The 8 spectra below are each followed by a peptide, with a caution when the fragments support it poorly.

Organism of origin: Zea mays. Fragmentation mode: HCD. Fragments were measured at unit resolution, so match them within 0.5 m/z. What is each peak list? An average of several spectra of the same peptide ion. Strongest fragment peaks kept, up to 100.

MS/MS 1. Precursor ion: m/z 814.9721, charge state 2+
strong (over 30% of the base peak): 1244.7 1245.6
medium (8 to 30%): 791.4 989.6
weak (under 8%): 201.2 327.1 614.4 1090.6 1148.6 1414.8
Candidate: TLVAPGTVVFAEVLGR
Assignment confidence: fairly confident, 90%
Formula: C75H125N19O21
Fragment annotation: 791.4 = y7; 989.6 = y9 +VV; 1090.6 = y10 +T; 1244.7 = y12 +PG; 1414.8 = y14 +VA; 327.1 = y3-18; 1245.6 = y12 iso1

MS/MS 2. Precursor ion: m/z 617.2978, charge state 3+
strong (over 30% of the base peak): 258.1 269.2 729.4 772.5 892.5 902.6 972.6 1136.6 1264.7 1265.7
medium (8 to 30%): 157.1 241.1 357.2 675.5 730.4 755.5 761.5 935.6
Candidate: TEAGVQEYAEFLHMPK
Assignment confidence: tentative, 60%
Lower-ranked matches: anything else [tentative, 40%]
Fragment annotation: 772.5 = y6; 972.6 = y8 +AE; 1264.7 = y10 +EY; 357.2 = y3-18; 755.5 = y6-17; 729.4 = b13-18^2; 1265.7 = y10 iso1

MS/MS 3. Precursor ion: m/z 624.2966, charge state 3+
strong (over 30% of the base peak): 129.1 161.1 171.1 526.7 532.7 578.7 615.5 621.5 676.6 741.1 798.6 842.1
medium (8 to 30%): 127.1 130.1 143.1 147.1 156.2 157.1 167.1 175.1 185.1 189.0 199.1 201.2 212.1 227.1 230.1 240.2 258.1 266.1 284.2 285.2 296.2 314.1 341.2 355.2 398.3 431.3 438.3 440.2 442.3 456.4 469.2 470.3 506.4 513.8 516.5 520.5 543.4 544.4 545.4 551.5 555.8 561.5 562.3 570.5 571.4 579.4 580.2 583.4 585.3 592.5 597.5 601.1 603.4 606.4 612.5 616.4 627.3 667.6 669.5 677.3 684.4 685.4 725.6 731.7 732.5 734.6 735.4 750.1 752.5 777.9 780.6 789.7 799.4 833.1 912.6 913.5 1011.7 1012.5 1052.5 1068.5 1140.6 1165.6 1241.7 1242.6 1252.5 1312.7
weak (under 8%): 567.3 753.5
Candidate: TSSPEQTEVC(cam)HAIFHK
Assignment confidence: confident, 99%
Formula: C80H123N23O27S
Fragment annotation: 147.1 = y1 +K; 284.2 = y2 +H; 431.3 = y3 +F; 544.4 = y4 +I; 615.5 = y5 +A; 752.5 = y6 +H; 912.6 = y7 +C(cam); 506.4 = y8^2 +V; 1140.6 = y9 +E; 1241.7 = y10 +T; 621.5 = y10^2; 685.4 = y11^2 +Q; 750.1 = y12^2 +E; 798.6 = y13^2 +P; 532.7 = y13^3; 842.1 = y14^2 +S; 129.1 = y1-18; 741.1 = y12-18^2; 171.1 = b2-18; 258.1 = b3-18; 355.2 = b4-18; 161.1 = a2; 545.4 = y4 iso1; 753.5 = y6 iso1; 913.5 = y7 iso1; 1242.6 = y10 iso1

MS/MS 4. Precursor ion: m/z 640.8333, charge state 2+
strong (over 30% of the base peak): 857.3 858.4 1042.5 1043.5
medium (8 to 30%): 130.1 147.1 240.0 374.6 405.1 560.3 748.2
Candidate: THGQPASPTTVGK
Assignment confidence: fairly confident, 90%
Formula: C54H89N17O19
Fragment annotation: 147.1 = y1 +K; 857.3 = y9; 1042.5 = y11 +GQ; 130.1 = y1-17; 748.2 = a8; 858.4 = y9 iso1; 1043.5 = y11 iso1

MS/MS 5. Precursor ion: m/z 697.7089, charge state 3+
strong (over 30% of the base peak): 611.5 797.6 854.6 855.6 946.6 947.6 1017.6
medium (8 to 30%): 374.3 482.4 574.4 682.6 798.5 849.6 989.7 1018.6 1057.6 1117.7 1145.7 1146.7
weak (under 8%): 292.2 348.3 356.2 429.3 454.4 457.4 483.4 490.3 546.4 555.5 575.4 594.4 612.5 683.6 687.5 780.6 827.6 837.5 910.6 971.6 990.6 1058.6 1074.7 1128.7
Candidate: RIVLEADGYQPYLISPEK
Assignment confidence: fairly confident, 90%
Formula: C96H151N23O29
Fragment annotation: 849.6 = y7; 946.6 = y8 +P; 1074.7 = y9 +Q; 482.4 = b4; 611.5 = b5 +E; 682.6 = b6 +A; 797.6 = b7 +D; 854.6 = b8 +G; 1017.6 = b9 +Y; 1145.7 = b10 +Q; 555.5 = y5-18; 1057.6 = y9-17; 780.6 = b7-17; 837.5 = b8-17; 454.4 = a4; 989.7 = a9; 1117.7 = a10; 483.4 = b4 iso1; 612.5 = b5 iso1; 683.6 = b6 iso1; 798.5 = b7 iso1; 855.6 = b8 iso1; 947.6 = y8 iso1; 1018.6 = b9 iso1; 1058.6 = y9-17 iso1; 1146.7 = b10 iso1

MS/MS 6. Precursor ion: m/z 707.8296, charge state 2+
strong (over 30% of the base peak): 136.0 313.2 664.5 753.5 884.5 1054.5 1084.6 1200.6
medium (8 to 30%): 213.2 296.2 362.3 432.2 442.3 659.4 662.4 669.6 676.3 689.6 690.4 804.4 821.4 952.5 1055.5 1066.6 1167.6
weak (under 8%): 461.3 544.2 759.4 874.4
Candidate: SKDEAMNDYITK
Assignment confidence: confident, 98%
Formula: C59H95N15O23S
Fragment annotation: 753.5 = y6; 884.5 = y7 +M; 1084.6 = y9 +EA; 664.5 = y11^2 +KD; 662.4 = b6; 1054.5 = b9 +NDY; 1167.6 = b10 +I; 1066.6 = y9-18; 313.2 = b3-18; 442.3 = b4-18; 759.4 = b7-17; 874.4 = b8-17; 432.2 = a4; 136.0 = immonium Y; 1055.5 = b9 iso1

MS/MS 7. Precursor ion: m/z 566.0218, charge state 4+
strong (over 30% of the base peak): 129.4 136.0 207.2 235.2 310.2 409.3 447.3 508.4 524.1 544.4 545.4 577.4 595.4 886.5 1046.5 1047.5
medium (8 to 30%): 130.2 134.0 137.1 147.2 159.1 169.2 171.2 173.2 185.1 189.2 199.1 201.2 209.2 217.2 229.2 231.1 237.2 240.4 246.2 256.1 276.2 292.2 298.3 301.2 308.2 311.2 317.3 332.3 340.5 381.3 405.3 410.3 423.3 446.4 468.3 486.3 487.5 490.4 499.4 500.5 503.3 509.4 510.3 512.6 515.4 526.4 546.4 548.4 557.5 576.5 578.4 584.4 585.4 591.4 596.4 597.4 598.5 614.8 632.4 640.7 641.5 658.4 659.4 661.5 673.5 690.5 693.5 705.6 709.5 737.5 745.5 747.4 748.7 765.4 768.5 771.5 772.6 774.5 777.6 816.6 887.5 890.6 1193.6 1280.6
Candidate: TAHVVSIGSESFC(cam)DLNPHYK
Assignment confidence: confident, 99%
Formula: C99H149N27O32S
Fragment annotation: 147.2 = y1 +K; 447.3 = y3 +HY; 544.4 = y4 +P; 658.4 = y5 +N; 771.5 = y6 +L; 886.5 = y7 +D; 1046.5 = y8 +C(cam); 524.1 = y8^2; 1193.6 = y9 +F; 597.4 = y9^2; 1280.6 = y10 +S; 705.6 = y11^2 +E; 777.6 = y13^2 +GS; 173.2 = b2 +TA; 409.3 = b4 +HV; 508.4 = b5 +V; 595.4 = b6 +S; 298.3 = b6^2; 765.4 = b8 +IG; 490.4 = b5-18; 577.4 = b6-18; 381.3 = a4; 292.2 = b3-18 or y2-18; 310.2 = y2 or b3; 136.0 = immonium Y; 410.3 = b4 iso1; 509.4 = b5 iso1; 545.4 = y4 iso1; 578.4 = b6-18 iso1; 596.4 = b6 iso1; 659.4 = y5 iso1; 772.6 = y6 iso1; 887.5 = y7 iso1; 1047.5 = y8 iso1

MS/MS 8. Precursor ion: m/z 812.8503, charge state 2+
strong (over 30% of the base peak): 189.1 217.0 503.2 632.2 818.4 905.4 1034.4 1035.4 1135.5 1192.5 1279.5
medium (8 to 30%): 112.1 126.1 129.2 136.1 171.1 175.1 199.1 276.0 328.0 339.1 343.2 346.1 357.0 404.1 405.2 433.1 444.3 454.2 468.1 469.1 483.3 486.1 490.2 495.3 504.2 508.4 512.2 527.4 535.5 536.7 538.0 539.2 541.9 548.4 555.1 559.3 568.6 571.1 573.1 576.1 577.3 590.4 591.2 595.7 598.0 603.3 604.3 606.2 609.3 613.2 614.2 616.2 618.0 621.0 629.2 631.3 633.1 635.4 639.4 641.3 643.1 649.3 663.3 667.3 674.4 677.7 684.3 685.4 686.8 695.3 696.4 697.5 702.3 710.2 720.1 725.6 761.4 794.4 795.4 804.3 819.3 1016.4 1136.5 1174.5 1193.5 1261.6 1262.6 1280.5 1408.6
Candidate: SEESGTESGEEVQTR
Assignment confidence: confident, 99%
Formula: C62H101N19O32
Fragment annotation: 175.1 = y1 +R; 276.0 = y2 +T; 404.1 = y3 +Q; 503.2 = y4 +V; 632.2 = y5 +E; 761.4 = y6 +E; 818.4 = y7 +G; 905.4 = y8 +S; 1034.4 = y9 +E; 1135.5 = y10 +T; 1192.5 = y11 +G; 1279.5 = y12 +S; 1408.6 = y13 +E; 217.0 = b2 +SE; 346.1 = b3 +E; 433.1 = b4 +S; 490.2 = b5 +G; 591.2 = b6 +T; 1016.4 = y9-18; 1174.5 = y11-18; 199.1 = b2-18; 328.0 = b3-18; 573.1 = b6-18; 189.1 = a2; 504.2 = y4 iso1; 633.1 = y5 iso1; 819.3 = y7 iso1; 1035.4 = y9 iso1; 1136.5 = y10 iso1; 1193.5 = y11 iso1; 1280.5 = y12 iso1